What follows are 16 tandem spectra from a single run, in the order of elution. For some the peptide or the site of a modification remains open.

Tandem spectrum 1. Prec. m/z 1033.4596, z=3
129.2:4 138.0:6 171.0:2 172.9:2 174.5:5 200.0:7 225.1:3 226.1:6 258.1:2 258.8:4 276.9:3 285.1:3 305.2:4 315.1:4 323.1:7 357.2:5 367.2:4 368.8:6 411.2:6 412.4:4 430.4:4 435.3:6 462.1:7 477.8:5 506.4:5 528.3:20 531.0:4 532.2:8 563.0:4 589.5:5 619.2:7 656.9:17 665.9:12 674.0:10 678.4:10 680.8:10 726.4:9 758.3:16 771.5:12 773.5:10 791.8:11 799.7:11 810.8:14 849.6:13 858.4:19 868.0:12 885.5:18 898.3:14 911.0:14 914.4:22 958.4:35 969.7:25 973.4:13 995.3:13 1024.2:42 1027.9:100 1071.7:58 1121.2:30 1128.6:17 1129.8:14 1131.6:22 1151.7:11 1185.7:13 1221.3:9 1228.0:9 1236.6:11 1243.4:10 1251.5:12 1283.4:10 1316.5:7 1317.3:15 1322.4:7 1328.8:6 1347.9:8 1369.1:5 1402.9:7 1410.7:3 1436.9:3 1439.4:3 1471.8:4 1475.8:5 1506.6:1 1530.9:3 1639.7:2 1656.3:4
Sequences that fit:
- RAGAGDEADDERSELSHVETDTEGGAGPGGR (99%)
Share of listed intensity explained: 29%
Assigned peaks: 858.4 (y10), 973.4 (y11), 1639.7 (y17), 1128.6 (y22^2), 1471.8 (y30^2), 285.1 (b3), 528.3 (b6), 958.4 (b10), 1243.4 (b12), 665.9 (b13^2), 1121.2 (b21^2), 1328.8 (b26^2), 129.2 (a1), 1027.9 (precursor-H2O^3)

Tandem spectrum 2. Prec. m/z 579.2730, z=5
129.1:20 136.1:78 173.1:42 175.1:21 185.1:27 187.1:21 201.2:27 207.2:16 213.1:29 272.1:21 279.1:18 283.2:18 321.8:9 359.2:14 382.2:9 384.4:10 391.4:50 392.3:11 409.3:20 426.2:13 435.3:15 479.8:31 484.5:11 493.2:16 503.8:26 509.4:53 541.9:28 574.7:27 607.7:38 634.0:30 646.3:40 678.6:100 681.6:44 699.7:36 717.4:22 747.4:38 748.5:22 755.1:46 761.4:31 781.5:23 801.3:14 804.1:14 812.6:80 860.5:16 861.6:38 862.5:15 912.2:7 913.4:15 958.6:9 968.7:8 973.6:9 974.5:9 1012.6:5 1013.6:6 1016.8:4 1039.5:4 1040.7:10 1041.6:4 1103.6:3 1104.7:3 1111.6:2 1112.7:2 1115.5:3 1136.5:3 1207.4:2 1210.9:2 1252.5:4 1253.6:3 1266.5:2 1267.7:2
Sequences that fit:
- TVAYFYDPDVGNFHYGAGHPM[+15.9949]KPHR (99%)
Share of listed intensity explained: 42%
Assigned peaks: 175.1 (y1), 409.3 (y3), 781.5 (y6), 1103.6 (y10), 1266.5 (y11), 634.0 (y11^2), 861.6 (y15^2), 574.7 (y15^3), 607.7 (y16^3), 968.7 (y17^2), 646.3 (y17^3), 1016.8 (y18^2), 678.6 (y18^3), 201.2 (b2), 272.1 (b3), 435.3 (b4), 860.5 (b7), 173.1 (a2), 391.4 (y6^2 or y3-H2O), 136.1 (immonium Y), 1104.7 (y10 M+1)

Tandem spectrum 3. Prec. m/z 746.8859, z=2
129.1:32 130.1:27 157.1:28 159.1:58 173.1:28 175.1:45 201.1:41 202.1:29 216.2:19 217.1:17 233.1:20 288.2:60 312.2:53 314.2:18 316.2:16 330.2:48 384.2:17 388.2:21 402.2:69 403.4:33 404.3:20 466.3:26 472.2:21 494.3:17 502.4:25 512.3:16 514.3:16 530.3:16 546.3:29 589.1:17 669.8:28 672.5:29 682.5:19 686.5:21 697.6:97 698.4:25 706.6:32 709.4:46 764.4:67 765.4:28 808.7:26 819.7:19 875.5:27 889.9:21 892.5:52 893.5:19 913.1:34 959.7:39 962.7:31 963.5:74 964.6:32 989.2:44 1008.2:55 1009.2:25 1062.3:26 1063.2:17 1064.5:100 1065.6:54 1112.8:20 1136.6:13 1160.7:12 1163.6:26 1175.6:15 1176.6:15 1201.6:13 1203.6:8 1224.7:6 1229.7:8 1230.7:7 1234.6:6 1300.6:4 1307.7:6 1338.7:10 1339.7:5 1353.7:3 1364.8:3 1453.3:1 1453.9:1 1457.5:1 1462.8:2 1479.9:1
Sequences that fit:
- ESLVTAQGGTFPGTK (99%)
Share of listed intensity explained: 37%
Assigned peaks: 402.2 (y4), 764.4 (y8), 892.5 (y9), 963.5 (y10), 1064.5 (y11), 1163.6 (y12), 682.5 (y14^2), 217.1 (b2), 330.2 (b3), 530.3 (b5), 129.1 (y1-H2O), 384.2 (y4-H2O), 875.5 (y9-NH3), 312.2 (b3-H2O), 512.3 (b5-H2O), 502.4 (a5), 765.4 (y8 M+1), 893.5 (y9 M+1), 964.6 (y10 M+1), 1065.6 (y11 M+1)

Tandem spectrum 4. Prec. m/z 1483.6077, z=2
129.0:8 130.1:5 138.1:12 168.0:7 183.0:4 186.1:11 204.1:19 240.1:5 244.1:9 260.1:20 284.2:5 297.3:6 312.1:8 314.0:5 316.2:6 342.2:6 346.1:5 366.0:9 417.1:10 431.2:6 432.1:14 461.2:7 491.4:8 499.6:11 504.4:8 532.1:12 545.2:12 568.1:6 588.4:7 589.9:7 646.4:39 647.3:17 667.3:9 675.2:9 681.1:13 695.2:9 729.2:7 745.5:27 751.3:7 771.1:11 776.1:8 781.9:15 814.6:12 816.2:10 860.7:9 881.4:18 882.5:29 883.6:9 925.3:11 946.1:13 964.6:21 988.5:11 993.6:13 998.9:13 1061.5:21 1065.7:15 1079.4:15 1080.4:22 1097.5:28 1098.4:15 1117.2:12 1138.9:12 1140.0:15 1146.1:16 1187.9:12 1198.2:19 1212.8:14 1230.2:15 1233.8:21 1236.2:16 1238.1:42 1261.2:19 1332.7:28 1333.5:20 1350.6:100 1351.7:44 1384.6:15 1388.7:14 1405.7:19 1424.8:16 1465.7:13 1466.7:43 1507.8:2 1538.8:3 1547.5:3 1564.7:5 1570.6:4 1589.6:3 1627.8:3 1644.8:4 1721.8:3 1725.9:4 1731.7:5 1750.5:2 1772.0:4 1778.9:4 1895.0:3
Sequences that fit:
- VTETEDDSDSDSDDDEDDVHVTIGDIK (90%)
Share of listed intensity explained: 18%
Assigned peaks: 260.1 (y2), 432.1 (y4), 545.2 (y5), 646.4 (y6), 745.5 (y7), 882.5 (y8), 1570.6 (y14), 431.2 (b4), 675.2 (b6), 1079.4 (b10), 964.6 (y9-NH3), 183.0 (b2-H2O), 1061.5 (b10-H2O), 883.6 (y8 M+1)

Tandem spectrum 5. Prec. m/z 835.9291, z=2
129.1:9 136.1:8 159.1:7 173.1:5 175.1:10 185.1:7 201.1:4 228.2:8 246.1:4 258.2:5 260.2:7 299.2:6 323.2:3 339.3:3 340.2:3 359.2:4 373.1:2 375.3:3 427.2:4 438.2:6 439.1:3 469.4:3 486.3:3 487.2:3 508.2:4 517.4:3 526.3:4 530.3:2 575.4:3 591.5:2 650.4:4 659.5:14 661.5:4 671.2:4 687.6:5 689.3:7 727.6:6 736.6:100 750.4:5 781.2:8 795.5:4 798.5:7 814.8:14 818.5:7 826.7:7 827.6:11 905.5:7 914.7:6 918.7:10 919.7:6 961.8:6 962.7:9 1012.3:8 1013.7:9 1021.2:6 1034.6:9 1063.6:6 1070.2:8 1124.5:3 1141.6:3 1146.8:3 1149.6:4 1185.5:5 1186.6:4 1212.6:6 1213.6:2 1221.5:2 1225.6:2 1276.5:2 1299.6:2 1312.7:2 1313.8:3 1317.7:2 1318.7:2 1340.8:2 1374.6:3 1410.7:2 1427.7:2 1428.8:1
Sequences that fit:
- SRDSTYSFLQPLTR (90%)
Share of listed intensity explained: 13%
Assigned peaks: 175.1 (y1), 486.3 (y4), 727.6 (y6), 1124.5 (y9), 1225.6 (y10), 1312.7 (y11), 1427.7 (y12), 359.2 (b3), 1185.5 (b10), 258.2 (y2-H2O), 469.4 (y4-NH3), 1410.7 (y12-NH3), 530.3 (b5-NH3), 136.1 (immonium Y), 1186.6 (b10 M+1), 1428.8 (y12 M+1)

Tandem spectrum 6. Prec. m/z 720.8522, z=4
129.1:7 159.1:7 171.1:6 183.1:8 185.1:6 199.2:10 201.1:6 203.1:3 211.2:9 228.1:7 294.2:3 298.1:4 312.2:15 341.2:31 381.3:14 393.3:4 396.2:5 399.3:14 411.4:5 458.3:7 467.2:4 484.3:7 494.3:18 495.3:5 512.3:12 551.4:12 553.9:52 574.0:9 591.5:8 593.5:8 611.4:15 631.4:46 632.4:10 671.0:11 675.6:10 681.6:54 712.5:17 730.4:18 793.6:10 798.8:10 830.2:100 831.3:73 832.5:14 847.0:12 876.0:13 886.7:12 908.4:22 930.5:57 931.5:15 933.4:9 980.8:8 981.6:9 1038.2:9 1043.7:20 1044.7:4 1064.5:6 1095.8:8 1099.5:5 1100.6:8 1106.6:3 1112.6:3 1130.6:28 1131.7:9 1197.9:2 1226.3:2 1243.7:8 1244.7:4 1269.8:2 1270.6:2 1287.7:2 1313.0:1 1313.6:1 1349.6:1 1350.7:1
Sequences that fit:
- GTPSSGGFDDSTLPLVDKSLDGEKSNTR (99%)
Share of listed intensity explained: 30%
Assigned peaks: 396.2 (y7^2), 1106.6 (y10), 1349.6 (y12), 675.6 (y12^2), 830.2 (y15^2), 886.7 (y16^2), 591.5 (y16^3), 980.8 (y18^2), 1038.2 (y19^2), 1095.8 (y20^2), 1197.9 (y22^2), 798.8 (y22^3), 847.0 (y24^3), 876.0 (y25^3), 908.4 (y26^3), 159.1 (b2), 228.1 (a3), 553.9 (y15^3 or y10^2), 1350.7 (y12 M+1)

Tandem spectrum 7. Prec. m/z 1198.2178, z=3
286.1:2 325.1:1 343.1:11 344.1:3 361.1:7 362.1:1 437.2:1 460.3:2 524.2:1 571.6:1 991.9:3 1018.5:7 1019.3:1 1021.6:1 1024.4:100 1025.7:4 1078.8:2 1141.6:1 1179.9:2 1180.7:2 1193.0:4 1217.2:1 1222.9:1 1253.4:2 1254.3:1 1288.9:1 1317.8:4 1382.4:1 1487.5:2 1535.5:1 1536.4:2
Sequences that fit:
- [+42.0106]-SSSGYPPNQGAFSTEQSRYPSHSVQYTFPSTR (60%)
Assigned peaks: 1179.9 (y20^2), 991.9 (y26^3), 361.1 (b4), 524.2 (b5), 286.1 (b3-H2O), 343.1 (b4-H2O), 362.1 (b4 M+1)

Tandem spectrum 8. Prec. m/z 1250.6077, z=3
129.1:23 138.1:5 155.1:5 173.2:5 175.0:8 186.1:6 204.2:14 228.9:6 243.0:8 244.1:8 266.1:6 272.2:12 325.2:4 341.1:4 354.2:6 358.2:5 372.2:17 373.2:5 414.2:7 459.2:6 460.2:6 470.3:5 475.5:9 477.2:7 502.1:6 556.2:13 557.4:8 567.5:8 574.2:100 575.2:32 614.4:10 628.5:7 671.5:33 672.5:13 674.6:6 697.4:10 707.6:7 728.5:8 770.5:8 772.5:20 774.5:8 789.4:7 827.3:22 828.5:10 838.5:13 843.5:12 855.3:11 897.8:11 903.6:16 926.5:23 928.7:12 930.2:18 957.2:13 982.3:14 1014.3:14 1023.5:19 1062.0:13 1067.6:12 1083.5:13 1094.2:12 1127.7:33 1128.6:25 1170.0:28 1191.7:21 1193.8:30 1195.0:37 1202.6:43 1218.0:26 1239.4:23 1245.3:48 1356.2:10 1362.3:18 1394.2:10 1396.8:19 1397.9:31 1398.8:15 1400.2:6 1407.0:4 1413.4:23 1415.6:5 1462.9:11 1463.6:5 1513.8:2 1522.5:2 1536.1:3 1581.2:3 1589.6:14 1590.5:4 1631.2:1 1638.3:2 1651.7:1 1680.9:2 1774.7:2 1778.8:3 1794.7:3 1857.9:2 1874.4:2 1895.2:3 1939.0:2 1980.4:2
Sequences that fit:
- GGKESDPGVVTQDVNTTTAVLQNENEYMTPVRDGK (95%)
Share of listed intensity explained: 35%
Assigned peaks: 204.2 (y2), 475.5 (y4), 671.5 (y6), 772.5 (y7), 903.6 (y8), 1680.9 (y14), 897.8 (y15^2), 982.3 (y17^2), 1083.5 (y19^2), 1362.3 (y24^2), 1170.0 (y32^3), 243.0 (b3), 372.2 (b4), 459.2 (b5), 728.5 (b8), 827.3 (b9), 414.2 (b9^2), 926.5 (b10), 843.5 (b17^2), 1857.9 (b19), 129.1 (y1-H2O), 186.1 (y2-H2O), 354.2 (b4-H2O), 1939.0 (b20-H2O), 574.2 (b6 or y5), 373.2 (b4 M+1), 672.5 (y6 M+1), 828.5 (b9 M+1)

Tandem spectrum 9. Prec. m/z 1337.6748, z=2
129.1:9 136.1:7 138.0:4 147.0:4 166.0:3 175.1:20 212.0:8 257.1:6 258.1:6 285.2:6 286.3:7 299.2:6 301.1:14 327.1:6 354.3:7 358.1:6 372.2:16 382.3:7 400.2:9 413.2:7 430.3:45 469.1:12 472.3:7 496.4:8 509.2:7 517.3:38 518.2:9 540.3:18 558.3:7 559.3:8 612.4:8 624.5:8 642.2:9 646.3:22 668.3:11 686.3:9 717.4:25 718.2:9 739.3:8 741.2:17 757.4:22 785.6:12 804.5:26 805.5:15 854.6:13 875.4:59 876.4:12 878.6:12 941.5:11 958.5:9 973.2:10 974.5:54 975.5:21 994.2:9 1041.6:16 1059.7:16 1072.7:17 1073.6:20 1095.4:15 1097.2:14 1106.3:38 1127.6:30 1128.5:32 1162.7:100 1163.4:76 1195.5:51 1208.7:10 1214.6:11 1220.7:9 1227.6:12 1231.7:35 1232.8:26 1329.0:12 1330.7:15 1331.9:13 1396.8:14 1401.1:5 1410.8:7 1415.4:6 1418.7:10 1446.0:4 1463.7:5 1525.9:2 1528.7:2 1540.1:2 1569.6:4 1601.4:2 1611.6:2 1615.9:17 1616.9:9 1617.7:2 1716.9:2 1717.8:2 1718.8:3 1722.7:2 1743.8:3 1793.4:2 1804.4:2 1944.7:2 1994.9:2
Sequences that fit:
- GTAVASAQANSTPTSVASVVASAESPASR (98%)
Share of listed intensity explained: 47%
Assigned peaks: 175.1 (y1), 430.3 (y4), 517.3 (y5), 646.3 (y6), 717.4 (y7), 804.5 (y8), 875.4 (y9), 974.5 (y10), 1073.6 (y11), 1231.7 (y13), 1330.7 (y14), 1615.9 (y17), 1716.9 (y18), 400.2 (b5), 558.3 (b7), 686.3 (b8), 757.4 (b9), 958.5 (b11), 413.2 (y4-NH3), 1214.6 (y13-NH3), 212.0 (b3-H2O), 382.3 (b5-H2O), 540.3 (b7-H2O), 668.3 (b8-H2O), 739.3 (b9-H2O), 941.5 (b11-NH3), 1041.6 (b12-H2O), 372.2 (a5), 1329.0 (precursor-H2O^2), 518.2 (y5 M+1), 718.2 (y7 M+1), 805.5 (y8 M+1), 876.4 (y9 M+1), 975.5 (y10 M+1), 1232.8 (y13 M+1), 1616.9 (y17 M+1), 1717.8 (y18 M+1)

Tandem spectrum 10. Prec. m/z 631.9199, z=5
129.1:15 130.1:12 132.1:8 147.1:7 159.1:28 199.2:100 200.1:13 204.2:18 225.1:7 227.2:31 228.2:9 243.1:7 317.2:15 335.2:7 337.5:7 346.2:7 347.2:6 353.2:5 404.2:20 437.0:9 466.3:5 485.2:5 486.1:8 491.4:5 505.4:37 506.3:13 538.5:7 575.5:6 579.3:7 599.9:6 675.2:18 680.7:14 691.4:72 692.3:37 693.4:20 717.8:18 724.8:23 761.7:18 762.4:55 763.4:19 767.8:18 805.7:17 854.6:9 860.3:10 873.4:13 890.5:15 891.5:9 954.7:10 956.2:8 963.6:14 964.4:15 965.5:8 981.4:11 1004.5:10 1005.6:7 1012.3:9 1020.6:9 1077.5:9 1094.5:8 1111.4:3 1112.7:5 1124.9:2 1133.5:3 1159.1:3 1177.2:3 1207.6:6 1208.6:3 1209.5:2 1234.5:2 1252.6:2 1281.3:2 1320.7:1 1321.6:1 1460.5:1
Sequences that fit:
- LIQSHPESAEDLKEKCTELNQAWTSLGK (99%)
Share of listed intensity explained: 63%
Assigned peaks: 147.1 (y1), 204.2 (y2), 317.2 (y3), 404.2 (y4), 505.4 (y5), 691.4 (y6), 346.2 (y6^2), 762.4 (y7), 890.5 (y8), 1004.5 (y9), 854.6 (y15^2), 227.2 (b2), 579.3 (b5), 963.6 (b9), 1207.6 (b11), 1320.7 (b12), 724.8 (b13^2), 680.7 (b18^3), 1133.5 (b20^2), 129.1 (y1-H2O), 873.4 (y8-NH3), 199.2 (a2), 159.1 (immonium W), 506.3 (y5 M+1), 692.3 (y6 M+1), 763.4 (y7 M+1), 891.5 (y8 M+1), 1005.6 (y9 M+1), 1208.6 (b11 M+1), 1321.6 (b12 M+1)

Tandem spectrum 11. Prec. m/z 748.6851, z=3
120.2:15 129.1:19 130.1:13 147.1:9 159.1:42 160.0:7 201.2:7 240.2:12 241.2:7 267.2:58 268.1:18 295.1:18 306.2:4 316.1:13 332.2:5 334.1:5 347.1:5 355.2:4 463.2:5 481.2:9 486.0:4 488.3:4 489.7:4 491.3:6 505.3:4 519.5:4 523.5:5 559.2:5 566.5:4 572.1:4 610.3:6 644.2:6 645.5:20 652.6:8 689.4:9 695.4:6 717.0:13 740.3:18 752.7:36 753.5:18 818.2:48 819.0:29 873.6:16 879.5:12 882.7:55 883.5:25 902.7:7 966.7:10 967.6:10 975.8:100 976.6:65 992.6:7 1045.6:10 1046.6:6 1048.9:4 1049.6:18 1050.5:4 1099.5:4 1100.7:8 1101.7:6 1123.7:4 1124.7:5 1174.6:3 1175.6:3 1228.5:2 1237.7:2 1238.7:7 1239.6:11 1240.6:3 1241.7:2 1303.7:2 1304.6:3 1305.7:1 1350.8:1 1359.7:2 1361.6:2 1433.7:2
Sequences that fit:
- FFWEMAEEEGWIREKEK (99%)
Share of listed intensity explained: 55%
Assigned peaks: 147.1 (y1), 689.4 (y5), 1045.6 (y8), 523.5 (y8^2), 1174.6 (y9), 1303.7 (y10), 652.6 (y10^2), 717.0 (y11^2), 752.7 (y12^2), 818.2 (y13^2), 882.7 (y14^2), 975.8 (y15^2), 1048.9 (y16^2), 295.1 (b2), 481.2 (b3), 610.3 (b4), 1049.6 (b16^2), 129.1 (y1-H2O), 873.6 (y14-H2O^2), 966.7 (y15-H2O^2), 463.2 (b3-H2O), 267.2 (a2), 120.2 (immonium F), 159.1 (immonium W), 1046.6 (y8 M+1), 1175.6 (y9 M+1)

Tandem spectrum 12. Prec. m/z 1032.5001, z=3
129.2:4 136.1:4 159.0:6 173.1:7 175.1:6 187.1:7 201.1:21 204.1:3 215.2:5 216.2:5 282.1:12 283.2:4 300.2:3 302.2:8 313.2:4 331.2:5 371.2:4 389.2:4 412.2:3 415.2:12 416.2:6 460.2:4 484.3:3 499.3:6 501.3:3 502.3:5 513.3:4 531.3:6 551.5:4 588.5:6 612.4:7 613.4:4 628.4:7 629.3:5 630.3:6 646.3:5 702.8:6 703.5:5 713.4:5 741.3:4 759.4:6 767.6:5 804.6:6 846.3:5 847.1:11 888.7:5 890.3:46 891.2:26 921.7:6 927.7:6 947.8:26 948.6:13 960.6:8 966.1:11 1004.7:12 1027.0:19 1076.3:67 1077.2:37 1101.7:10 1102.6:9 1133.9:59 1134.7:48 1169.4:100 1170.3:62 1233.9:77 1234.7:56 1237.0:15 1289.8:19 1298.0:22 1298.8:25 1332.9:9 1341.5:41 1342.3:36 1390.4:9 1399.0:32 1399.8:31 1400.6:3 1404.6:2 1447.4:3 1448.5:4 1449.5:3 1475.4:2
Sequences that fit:
- LSVDSQEADSGLDSGTERFPSISESLVNR (98%)
Share of listed intensity explained: 51%
Assigned peaks: 175.1 (y1), 501.3 (y4), 588.5 (y5), 804.6 (y7), 1101.7 (y10), 551.5 (y10^2), 767.6 (y13^2), 890.3 (y16^2), 947.8 (y17^2), 1076.3 (y20^2), 1133.9 (y21^2), 1169.4 (y22^2), 1233.9 (y23^2), 1341.5 (y25^2), 1399.0 (y26^2), 1448.5 (y27^2), 966.1 (y27^3), 201.1 (b2), 300.2 (b3), 415.2 (b4), 502.3 (b5), 630.3 (b6), 759.4 (b7), 1404.6 (b14), 371.2 (y3-NH3), 282.1 (b3-H2O), 612.4 (b6-H2O), 741.3 (b7-H2O), 173.1 (a2), 1298.0 (y24^2 or b25^2), 613.4 (b6-H2O M+1), 1102.6 (y10 M+1)

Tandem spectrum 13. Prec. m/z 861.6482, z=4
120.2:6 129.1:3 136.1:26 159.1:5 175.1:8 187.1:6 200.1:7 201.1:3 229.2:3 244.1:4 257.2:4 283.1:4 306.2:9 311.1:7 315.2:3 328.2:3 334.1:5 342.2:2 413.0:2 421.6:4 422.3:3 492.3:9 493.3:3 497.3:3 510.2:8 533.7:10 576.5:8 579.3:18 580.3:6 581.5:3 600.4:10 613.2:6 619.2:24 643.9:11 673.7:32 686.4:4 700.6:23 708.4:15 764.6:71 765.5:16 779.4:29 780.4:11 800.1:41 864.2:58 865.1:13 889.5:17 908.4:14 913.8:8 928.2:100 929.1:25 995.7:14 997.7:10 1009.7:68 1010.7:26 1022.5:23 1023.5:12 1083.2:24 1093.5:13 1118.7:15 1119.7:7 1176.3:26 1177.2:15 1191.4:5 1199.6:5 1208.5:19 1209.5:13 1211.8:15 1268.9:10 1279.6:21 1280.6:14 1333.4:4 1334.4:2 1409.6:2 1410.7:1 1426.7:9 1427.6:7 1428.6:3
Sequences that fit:
- ASQRRQDLEDSLQAQQYFADANEAESWMR (99%)
Share of listed intensity explained: 78%
Assigned peaks: 175.1 (y1), 306.2 (y2), 492.3 (y3), 579.3 (y4), 708.4 (y5), 779.4 (y6), 908.4 (y7), 1022.5 (y8), 1093.5 (y9), 1208.5 (y10), 1279.6 (y11), 1426.7 (y12), 1199.6 (b10), 600.4 (b10^2), 643.9 (b11^2), 700.6 (b12^2), 764.6 (b13^2), 800.1 (b14^2), 864.2 (b15^2), 928.2 (b16^2), 619.2 (b16^3), 1009.7 (b17^2), 673.7 (b17^3), 1083.2 (b18^2), 1118.7 (b19^2), 1176.3 (b20^2), 1211.8 (b21^2), 1268.9 (b22^2), 1333.4 (b23^2), 889.5 (b23^3), 1191.4 (y10-NH3), 1409.6 (y12-NH3), 533.7 (b14^3 or b9-H2O^2), 120.2 (immonium F), 136.1 (immonium Y), 493.3 (y3 M+1), 580.3 (y4 M+1), 780.4 (y6 M+1), 1023.5 (y8 M+1), 1209.5 (y10 M+1), 1280.6 (y11 M+1), 1410.7 (y12-NH3 M+1), 1427.6 (y12 M+1)

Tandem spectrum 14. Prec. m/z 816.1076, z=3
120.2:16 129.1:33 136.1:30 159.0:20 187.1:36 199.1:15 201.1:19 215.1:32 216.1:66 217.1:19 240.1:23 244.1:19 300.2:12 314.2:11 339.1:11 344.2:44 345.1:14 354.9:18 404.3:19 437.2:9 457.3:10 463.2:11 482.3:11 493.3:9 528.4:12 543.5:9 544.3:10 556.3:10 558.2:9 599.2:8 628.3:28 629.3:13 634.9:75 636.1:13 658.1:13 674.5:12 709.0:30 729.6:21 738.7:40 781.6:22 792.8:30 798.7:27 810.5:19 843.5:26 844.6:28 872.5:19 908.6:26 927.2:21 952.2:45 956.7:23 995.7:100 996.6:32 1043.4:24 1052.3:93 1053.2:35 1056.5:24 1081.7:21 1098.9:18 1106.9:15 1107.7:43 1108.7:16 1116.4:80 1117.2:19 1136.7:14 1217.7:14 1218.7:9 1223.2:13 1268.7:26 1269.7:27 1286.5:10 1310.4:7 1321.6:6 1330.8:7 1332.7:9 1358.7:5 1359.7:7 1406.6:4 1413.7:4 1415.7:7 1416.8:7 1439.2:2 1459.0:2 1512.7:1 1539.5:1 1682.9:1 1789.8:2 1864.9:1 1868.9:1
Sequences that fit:
- SQQLSSELDKLSQELEKVGLSK (99%)
Share of listed intensity explained: 40%
Assigned peaks: 404.3 (y4), 1217.7 (y11), 1330.8 (y12), 1459.0 (y13), 952.2 (y17^2), 634.9 (y17^3), 995.7 (y18^2), 1052.3 (y19^2), 216.1 (b2), 344.2 (b3), 457.3 (b4), 544.3 (b5), 738.7 (b20^3), 129.1 (y1-H2O), 199.1 (b2-NH3), 437.2 (y8^2 or b8^2), 908.6 (b16^2 or y16^2), 1106.9 (b20^2 or y20-H2O^2), 1116.4 (y20^2 or b10), 1218.7 (y11 M+1)

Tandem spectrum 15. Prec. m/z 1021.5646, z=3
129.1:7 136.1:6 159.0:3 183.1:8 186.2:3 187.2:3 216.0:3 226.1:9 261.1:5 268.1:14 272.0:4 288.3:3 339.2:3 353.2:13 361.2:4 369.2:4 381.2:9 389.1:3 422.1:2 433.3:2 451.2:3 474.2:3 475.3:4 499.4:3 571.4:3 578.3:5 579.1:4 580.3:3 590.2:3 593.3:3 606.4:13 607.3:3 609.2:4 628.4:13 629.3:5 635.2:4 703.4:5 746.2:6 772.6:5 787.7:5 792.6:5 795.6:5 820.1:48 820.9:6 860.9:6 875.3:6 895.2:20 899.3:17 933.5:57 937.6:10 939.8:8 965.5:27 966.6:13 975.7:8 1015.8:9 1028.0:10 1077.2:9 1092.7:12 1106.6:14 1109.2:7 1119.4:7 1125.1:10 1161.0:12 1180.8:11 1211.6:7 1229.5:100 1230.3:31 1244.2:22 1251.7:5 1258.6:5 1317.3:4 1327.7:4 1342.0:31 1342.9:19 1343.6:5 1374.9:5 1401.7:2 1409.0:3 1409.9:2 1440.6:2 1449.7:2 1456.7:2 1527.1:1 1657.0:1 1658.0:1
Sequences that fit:
- LGPLPQPPAAQDEPVFAQLKPVLGAANPAR (90%)
Share of listed intensity explained: 41%
Assigned peaks: 965.5 (y10), 875.3 (y17^2), 939.8 (y18^2), 1180.8 (y23^2), 1229.5 (y24^2), 820.1 (y24^3), 1342.0 (y26^2), 895.2 (y26^3), 268.1 (b3), 381.2 (b4), 606.4 (b6), 703.4 (b7), 353.2 (a4), 1015.8 (precursor-H2O^3), 607.3 (b6 M+1), 966.6 (y10 M+1)

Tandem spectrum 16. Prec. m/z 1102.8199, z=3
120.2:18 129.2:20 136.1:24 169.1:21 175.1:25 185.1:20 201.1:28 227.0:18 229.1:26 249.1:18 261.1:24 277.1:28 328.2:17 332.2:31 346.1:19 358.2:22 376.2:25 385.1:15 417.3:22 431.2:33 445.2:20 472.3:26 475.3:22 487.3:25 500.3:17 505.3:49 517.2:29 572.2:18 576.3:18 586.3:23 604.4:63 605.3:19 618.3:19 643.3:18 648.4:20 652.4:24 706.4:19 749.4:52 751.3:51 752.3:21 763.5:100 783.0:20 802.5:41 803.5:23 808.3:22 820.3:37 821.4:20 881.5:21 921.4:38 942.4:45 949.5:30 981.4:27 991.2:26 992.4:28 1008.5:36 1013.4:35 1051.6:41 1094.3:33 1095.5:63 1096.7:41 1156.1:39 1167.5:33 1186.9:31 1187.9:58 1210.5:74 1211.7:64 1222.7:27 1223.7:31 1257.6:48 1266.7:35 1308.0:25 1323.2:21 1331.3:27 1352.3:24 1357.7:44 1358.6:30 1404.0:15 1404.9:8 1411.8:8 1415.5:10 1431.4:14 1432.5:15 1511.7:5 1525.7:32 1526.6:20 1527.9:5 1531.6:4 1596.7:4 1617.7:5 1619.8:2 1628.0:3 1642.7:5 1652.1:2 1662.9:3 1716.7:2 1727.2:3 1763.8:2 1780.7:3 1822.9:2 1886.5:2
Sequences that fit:
- EFVEVFPMQDSGADGTAPAFDSSTATMNLDR (99%)
Share of listed intensity explained: 44%
Assigned peaks: 175.1 (y1), 517.2 (y4), 648.4 (y5), 749.4 (y6), 820.3 (y7), 921.4 (y8), 1008.5 (y9), 1095.5 (y10), 1210.5 (y11), 1357.7 (y12), 1525.7 (y14), 763.5 (y14^2), 1596.7 (y15), 1352.3 (y26^2), 277.1 (b2), 376.2 (b3), 505.3 (b4), 604.4 (b5), 751.3 (b6), 1222.7 (b10), 385.1 (y3-H2O), 500.3 (y4-NH3), 1411.8 (y13-NH3), 358.2 (b3-H2O), 487.3 (b4-H2O), 586.3 (b5-H2O), 1763.8 (b17-H2O), 249.1 (a2), 120.2 (immonium F), 605.3 (b5 M+1), 752.3 (b6 M+1), 821.4 (y7 M+1), 1096.7 (y10 M+1), 1358.6 (y12 M+1), 1526.6 (y14 M+1)

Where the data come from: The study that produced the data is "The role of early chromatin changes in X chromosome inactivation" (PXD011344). Source organism: Mus musculus. Recorded for this sample: strain: TX1072 female embryonic stem cell line or derived clone; material: embryonic stem cell nuclear extract; extract: anti-FLAG immunoprecipitation, on-bead digest. For digestion, trypsin was used. Acquisition: HCD on Orbitrap Fusion. The fragment scans are low resolution (about ±0.5 m/z).